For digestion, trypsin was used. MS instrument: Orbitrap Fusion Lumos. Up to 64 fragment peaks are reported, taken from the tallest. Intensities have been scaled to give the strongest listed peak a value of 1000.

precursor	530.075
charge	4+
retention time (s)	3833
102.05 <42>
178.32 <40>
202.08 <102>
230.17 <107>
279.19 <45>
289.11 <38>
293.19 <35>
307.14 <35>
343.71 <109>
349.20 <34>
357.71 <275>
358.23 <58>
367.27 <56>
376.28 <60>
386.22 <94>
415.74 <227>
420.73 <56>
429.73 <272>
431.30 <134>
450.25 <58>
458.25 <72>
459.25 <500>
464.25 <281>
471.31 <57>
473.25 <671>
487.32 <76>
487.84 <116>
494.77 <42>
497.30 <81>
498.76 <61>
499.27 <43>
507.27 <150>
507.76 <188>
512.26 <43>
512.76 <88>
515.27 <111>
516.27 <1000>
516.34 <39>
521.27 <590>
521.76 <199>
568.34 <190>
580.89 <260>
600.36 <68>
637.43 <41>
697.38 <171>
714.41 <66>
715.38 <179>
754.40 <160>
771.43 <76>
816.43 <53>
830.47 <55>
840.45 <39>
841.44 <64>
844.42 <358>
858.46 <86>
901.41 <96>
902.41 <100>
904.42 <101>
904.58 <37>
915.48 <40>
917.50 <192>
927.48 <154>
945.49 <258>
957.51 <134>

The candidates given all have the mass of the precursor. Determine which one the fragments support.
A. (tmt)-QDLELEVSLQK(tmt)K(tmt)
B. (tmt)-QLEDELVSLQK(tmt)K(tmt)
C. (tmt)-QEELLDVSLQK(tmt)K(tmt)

B, i.e. (tmt)-QLEDELVSLQK(tmt)K(tmt).

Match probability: 0.99
Annotation:
y1 376.28
y2^2 367.27
y3^2 431.30
y4^2 487.84
y6^2 580.89
y7^2 637.43
b1 358.23
b2 471.31
b3 600.36
b4 715.38
b5 844.42
b6 957.51
a5 816.43
imm. E 102.05
whole tag 230.17